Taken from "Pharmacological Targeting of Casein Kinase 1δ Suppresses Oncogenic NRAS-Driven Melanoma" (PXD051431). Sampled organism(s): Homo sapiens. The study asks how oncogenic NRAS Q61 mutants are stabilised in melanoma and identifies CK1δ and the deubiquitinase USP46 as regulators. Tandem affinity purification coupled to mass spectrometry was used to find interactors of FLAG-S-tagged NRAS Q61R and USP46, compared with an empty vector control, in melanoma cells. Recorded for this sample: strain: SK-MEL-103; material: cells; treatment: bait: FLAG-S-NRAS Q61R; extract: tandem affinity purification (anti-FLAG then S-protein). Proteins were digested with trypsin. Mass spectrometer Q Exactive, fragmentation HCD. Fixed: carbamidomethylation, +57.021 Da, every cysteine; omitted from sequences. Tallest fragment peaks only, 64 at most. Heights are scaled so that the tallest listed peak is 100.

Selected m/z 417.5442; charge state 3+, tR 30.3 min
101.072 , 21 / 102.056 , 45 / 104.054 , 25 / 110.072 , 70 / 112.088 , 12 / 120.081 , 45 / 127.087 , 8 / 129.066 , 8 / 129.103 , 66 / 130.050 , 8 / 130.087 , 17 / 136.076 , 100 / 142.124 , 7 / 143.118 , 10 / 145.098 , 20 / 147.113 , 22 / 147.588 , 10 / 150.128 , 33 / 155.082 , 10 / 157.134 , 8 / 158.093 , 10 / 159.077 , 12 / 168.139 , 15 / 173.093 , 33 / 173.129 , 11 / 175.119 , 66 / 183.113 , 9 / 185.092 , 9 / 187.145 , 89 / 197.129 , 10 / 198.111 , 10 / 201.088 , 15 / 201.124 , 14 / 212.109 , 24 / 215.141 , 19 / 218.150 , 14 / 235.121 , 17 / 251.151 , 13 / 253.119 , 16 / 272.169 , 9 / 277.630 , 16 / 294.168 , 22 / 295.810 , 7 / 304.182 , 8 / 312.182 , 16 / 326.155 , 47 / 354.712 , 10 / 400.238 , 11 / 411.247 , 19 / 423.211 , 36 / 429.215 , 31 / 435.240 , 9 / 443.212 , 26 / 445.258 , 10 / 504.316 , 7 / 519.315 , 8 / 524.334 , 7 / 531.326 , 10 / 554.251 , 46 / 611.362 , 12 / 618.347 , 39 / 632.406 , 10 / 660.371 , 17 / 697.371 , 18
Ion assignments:
ion	m/z
imm. E	102.06
imm. M	104.05
imm. H	110.07
imm. R-NH3	112.09
imm. Y	136.08
b2++	147.59
b3++	212.11
y2	253.12
b4++	277.63
b2	294.17
b5++	326.16
b3	423.21
b7++	443.21
int(PPHI)	445.26
b4	554.25
y6	697.37
Suggested sequence: RHEMPPHIYA
Est. probability: 0.98
Modified residues: none
Molecular formula: C56H83N17O14S
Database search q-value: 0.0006
Measured neutral mass: 1249.611 Da
Stretches of unproven order: R1-H2, P6-H7, Y9-A10